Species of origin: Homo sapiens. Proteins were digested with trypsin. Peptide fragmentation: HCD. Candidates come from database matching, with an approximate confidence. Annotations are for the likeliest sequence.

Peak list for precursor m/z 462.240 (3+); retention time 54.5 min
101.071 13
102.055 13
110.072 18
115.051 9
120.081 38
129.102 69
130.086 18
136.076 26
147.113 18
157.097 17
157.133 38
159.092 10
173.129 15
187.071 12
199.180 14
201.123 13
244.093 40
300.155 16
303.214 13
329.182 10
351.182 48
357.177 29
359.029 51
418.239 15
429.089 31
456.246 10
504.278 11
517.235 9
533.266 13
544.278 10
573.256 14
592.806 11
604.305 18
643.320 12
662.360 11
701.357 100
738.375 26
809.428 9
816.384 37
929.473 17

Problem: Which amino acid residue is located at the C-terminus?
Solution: Residue: lysine (K).

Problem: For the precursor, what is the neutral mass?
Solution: With 1.00728 as the proton mass, (m/z − 1.00728) × 3 = 1383.698 Da.

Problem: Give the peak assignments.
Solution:
| m/z | ion |
|---|---|
| 147.113 | y1 |
| 303.214 | y2 |
| 418.239 | y3 |
| 533.266 | y4 |
| 604.305 | y5 |
| 701.357 | y6 |
| 351.182 | y6^2 |
| 816.384 | y7 |
| 929.473 | y8 |
| 643.320 | y12^2 |
| 157.097 | b2 |
| 456.246 | b5 |
| 130.086 | y1-NH3 |
| 129.102 | a2 |
| 115.051 | int. GG |
| 187.071 | int. GE |
| 244.093 | int. GGE |
| 300.155 | int. GEL |
| 357.177 | int. GGEL |
| 102.055 | immonium E |

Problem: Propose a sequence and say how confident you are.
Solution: VGGELIDPADDRK
Confidence: 99%
Not ruled out: -

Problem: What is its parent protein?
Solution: Ubiquitin carboxyl-terminal hydrolase 9X (USP9X, Q93008), residues 936 to 948.

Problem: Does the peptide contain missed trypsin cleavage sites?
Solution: Cleavage was missed after R12, for a total of 1.

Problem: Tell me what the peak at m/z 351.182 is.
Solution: m/z 351.182 corresponds to y6^2, i.e. the last 6 residues (PADDRK), charge 2+.

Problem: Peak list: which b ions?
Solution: b2 and b5.